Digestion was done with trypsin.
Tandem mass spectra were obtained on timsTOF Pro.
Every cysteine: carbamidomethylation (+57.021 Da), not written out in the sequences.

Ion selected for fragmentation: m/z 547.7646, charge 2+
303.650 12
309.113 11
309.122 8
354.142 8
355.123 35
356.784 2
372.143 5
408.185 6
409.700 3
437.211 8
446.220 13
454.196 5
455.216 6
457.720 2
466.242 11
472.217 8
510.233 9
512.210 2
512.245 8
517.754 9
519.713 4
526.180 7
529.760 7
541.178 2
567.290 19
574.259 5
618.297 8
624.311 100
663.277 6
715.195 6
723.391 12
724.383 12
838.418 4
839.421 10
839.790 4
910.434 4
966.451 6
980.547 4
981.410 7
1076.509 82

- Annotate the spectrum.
  303.650 -> y5-H2O++, 354.142 -> b4-H2O+, 355.123 -> b4-NH3+, 446.220 -> y8-H2O++, 454.196 -> b5-NH3+, 455.216 -> y8++, 466.242 -> y3+, 510.233 -> b6-H2O+, 567.290 -> y4+, 624.311 -> y5+, 723.391 -> y6+, 838.418 -> y7+, 966.451 -> y9+

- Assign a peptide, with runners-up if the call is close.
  {"QGADVGTQYR": "very high"}